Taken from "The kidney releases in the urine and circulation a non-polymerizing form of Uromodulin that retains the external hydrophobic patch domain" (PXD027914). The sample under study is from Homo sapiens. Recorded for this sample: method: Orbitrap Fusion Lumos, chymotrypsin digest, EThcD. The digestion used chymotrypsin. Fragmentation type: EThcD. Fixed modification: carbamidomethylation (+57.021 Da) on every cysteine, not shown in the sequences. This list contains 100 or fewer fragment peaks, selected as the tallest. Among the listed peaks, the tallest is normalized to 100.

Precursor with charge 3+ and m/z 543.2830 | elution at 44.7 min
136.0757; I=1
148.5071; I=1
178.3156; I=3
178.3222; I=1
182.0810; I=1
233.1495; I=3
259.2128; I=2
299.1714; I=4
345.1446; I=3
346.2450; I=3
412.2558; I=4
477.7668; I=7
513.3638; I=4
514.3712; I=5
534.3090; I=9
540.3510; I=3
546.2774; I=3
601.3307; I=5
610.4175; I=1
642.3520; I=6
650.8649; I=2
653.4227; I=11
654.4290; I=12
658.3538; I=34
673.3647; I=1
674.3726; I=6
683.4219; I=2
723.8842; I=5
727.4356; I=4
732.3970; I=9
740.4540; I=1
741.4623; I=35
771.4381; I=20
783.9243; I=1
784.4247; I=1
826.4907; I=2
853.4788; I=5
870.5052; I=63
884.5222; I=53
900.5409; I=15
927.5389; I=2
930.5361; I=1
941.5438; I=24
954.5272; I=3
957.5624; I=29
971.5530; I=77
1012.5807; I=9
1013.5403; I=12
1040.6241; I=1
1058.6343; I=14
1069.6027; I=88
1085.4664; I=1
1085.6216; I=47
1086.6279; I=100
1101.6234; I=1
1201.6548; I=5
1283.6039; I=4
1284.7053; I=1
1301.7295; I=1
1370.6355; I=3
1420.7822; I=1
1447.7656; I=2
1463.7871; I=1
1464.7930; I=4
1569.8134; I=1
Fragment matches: 182.0810 y1, 345.1446 y2, 1283.6039 z11, 1370.6355 z12, 642.3520 b12++, 723.8842 b13++, 259.2128 c2, 346.2450 c3, 930.5361 c8, 1201.6548 c11, 601.3307 c11++, 650.8649 c12++, 1463.7871 c13, 732.3970 c13++, 136.0757 immonium Y
Peptide: KISRVEAEDVGVYY (confidence 90%)
Modifications: none | Molecular formula: C73H114N18O24 | Theoretical neutral mass: 1626.8253 Da | Error: +1.1 ppm | Matched intensity: 7% | Cleavages seen: 6 of 13 | Neutral mass: 1626.827 Da | Order not shown by the fragments: K1-I2, R4-E8, D9-G11
Probable second peptide in the scan: GAGLLKPSETL, 2+, precursor 543.31. Ions: 233.1495 y2, 299.1714 b4, 412.2558 b5, 540.3510 b6, 546.2774 y5, 674.3726 y6, 853.4788 b9, 900.5409 y8, 954.5272 b10, 957.5624 y9